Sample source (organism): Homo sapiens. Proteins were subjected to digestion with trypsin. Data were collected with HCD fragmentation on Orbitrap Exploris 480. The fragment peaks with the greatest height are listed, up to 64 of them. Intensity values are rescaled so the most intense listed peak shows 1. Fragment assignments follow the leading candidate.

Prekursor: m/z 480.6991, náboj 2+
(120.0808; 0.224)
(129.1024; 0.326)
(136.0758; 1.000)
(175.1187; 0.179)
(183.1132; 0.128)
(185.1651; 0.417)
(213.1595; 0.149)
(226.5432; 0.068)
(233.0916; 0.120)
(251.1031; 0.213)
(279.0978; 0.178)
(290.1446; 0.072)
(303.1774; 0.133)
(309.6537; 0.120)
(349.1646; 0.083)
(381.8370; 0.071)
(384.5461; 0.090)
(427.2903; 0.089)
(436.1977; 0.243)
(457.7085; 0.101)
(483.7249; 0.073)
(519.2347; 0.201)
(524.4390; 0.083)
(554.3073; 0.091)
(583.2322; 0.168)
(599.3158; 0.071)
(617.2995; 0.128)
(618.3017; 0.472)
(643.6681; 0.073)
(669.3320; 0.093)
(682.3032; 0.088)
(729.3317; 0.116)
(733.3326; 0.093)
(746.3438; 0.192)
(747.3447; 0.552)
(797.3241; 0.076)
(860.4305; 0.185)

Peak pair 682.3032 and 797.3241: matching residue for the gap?
The gap equals 115.0209 and corresponds to aspartate (D), which has a residue mass of 115.0269.

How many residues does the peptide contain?
8 residues in total.

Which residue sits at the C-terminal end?
R, that is, arginine.

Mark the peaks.
imm Y at 136.0758, y1 at 175.1187, a2 at 251.1031, b2 at 279.0978, y4 at 436.1977, y5-CH4SO at 519.2347, y5 at 583.2322, y6-CH4SO at 618.3017, y6 at 682.3032, y7-CH4SO at 733.3326, y7 at 797.3241

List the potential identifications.
YDVM(+15.99)GM(+15.99)GR
Certainty: high

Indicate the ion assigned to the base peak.
Ion: imm Y. m/z: 136.0758. Corresponds to the immonium ion of tyrosine.

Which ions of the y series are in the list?
y1, y4, y5, y6 and y7.

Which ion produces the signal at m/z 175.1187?
m/z: 175.1187 | Ion: y1 | Description: the last residue (R), charge 1+